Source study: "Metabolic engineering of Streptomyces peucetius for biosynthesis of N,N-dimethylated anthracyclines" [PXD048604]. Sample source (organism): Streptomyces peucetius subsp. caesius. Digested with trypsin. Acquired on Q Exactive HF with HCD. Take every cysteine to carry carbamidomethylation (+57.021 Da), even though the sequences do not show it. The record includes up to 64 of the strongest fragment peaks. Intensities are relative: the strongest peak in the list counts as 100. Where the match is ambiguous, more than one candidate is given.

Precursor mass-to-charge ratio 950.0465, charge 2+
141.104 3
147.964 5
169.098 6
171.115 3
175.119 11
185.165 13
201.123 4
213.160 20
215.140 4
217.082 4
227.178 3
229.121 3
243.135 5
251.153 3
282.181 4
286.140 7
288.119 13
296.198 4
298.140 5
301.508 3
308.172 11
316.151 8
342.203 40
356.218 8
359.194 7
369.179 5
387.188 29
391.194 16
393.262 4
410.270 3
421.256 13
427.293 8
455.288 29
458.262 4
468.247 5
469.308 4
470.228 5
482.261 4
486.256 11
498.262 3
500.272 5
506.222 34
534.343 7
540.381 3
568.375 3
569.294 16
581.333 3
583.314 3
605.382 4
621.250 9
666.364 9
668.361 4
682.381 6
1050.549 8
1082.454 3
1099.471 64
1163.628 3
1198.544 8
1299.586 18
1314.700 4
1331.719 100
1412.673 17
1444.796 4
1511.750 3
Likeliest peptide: LVELIPALTTSEETVKR (90%)
Modifications: none
Elemental formula: C84H147N21O28
Monoisotopic mass: 1898.0724 Da
Intensity explained: 40%
Cleavages seen: 7 of 16
Measured neutral mass: 1898.078 Da
Stretches of unproven order: L1-V2, P6-A7, T9-K16
Annotation: 1331.719 is y12, 342.203 is b3, 455.288 is b4, 213.160 is b2, 185.165 is a2, 175.119 is y1, 666.364 is y12(2+), 356.218 is int ELI, 427.293 is a4, 1050.549 is y9, 458.262 is int ETVK, 282.181 is int IPA, 1314.700 is y12-NH3, 1444.796 is y13, 568.375 is b5, 1163.628 is y10